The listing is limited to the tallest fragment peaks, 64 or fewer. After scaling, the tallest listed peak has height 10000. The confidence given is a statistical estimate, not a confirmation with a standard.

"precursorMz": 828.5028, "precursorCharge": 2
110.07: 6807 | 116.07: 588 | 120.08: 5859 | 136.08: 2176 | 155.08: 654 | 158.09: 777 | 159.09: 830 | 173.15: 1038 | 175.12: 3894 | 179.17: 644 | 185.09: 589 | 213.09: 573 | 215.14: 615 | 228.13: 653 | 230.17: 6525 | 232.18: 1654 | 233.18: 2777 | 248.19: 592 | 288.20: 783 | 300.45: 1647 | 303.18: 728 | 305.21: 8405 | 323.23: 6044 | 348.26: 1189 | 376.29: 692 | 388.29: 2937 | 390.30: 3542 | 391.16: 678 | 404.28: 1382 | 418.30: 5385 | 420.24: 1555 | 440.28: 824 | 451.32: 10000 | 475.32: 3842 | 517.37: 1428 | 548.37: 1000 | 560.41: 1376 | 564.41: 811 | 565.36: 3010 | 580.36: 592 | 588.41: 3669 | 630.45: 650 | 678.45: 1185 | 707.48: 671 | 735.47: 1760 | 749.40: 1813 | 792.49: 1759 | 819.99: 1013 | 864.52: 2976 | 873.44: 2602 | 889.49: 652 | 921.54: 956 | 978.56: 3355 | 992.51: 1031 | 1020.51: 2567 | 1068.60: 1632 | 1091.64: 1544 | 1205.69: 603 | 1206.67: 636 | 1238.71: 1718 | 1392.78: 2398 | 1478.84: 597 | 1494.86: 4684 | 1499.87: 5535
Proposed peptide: (tmtpro)-LGIFENLNK(tmtpro)
Match probability: 0.99
Chemical formula: C64[13C]14H128N14[15N]4O20 | Theoretical neutral mass: 1654.9903 Da | Error: +0.4 ppm | Intensity explained: 46% | Protein: Phosphatidylinositol-3-phosphate phosphatase MTMR1 (MTMR1, Q13613) | Residues the ladder does not order: none
Peak assignments: y1+ (451.32) | tag ion (305.21) | imm. F (120.08) | b1+ (418.30) | b2+ (475.32) | b3+ (588.41) | a1+ (390.30) | b6+ (978.56) | y2+ (565.36) | b5+ (864.52) | b4+ (735.47) | y4+ (792.49) | y8+ (1238.71) | y6+ (1068.60) | b7+ (1091.64) | a3+ (560.41) | y3+ (678.45) | precursor-NH3++ (819.99) | y5+ (921.54) | internal FEN (391.16) | a4+ (707.48) | b8+ (1205.69)

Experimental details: The material is from Homo sapiens. Heart tissue reduced/alkylated (TCEP, chloroacetamide), SP3 Lys-C/trypsin digestion, TiO2 then Fe-NTA phosphopeptide enrichment, TMTpro labelling, high-pH reversed-phase fractionation into 12 fractions, nanoLC C18 on Q Exactive HF-X, DDA top15 HCD. The digestion used trypsin. MS/MS acquired on Q Exactive HF-X. Processing: isotope clusters collapsed and converted to charge 1; other peaks left as measured.